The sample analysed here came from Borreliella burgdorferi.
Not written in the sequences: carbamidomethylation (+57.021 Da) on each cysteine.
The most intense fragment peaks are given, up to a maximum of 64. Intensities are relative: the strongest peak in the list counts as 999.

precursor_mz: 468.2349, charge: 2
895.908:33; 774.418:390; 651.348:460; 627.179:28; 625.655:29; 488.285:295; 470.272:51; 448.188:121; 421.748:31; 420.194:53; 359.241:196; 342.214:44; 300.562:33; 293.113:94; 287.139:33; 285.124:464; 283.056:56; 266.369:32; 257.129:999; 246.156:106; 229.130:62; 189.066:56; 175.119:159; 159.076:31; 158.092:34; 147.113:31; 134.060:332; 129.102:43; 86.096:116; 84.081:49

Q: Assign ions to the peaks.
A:
- Imm-L/I, 86.096
- y1-NH3+, 158.092
- y1+, 175.119
- y2-NH3+, 229.130
- y2+, 246.156
- y3-NH3+, 342.214
- y3+, 359.241
- a5+, 420.194
- b5+, 448.188
- y4-H2O+, 470.272
- y4+, 488.285

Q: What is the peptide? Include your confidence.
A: GM[Oxidation]AATEIAR (99%)

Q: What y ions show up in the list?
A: y1, y2, y3 and y4.

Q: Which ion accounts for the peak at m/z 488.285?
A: Identity of m/z 488.285: y4+ - the last 4 residues (EIAR), charge 1+.